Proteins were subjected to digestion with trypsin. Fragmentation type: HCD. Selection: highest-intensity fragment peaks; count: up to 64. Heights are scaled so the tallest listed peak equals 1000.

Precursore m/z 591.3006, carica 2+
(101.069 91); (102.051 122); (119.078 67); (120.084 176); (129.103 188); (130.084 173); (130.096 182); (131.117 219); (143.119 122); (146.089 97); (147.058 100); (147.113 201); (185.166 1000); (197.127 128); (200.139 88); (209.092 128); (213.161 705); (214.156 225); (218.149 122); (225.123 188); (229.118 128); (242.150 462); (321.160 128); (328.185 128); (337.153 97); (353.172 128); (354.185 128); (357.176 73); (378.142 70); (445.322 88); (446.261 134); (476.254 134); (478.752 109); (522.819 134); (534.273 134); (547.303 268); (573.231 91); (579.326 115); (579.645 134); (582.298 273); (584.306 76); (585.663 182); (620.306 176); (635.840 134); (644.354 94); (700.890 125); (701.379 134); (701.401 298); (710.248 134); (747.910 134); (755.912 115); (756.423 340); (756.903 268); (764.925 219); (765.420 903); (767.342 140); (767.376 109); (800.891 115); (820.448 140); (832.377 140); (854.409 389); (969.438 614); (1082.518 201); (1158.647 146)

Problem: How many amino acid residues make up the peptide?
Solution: 10 residues in total.

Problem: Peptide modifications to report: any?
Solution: Yes. Present: propionamide on C6.

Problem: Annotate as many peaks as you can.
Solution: {"185.166": "a2", "213.161": "b2", "969.438": "y8", "854.409": "y7", "582.298": "precursor-H2O²⁺", "147.113": "y1", "1082.518": "y9", "129.103": "y1-H2O", "620.306": "y5", "130.084": "y1-NH3", "446.261": "y4", "328.185": "b3", "767.376": "y6"}

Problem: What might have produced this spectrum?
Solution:
1. VLDSFC[Propionamide]EGLK | probable

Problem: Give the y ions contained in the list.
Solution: y1, y4, y5, y6, y7, y8 and y9.

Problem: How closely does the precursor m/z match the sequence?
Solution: The computed m/z is 591.2972; the error is therefore +5.8 ppm.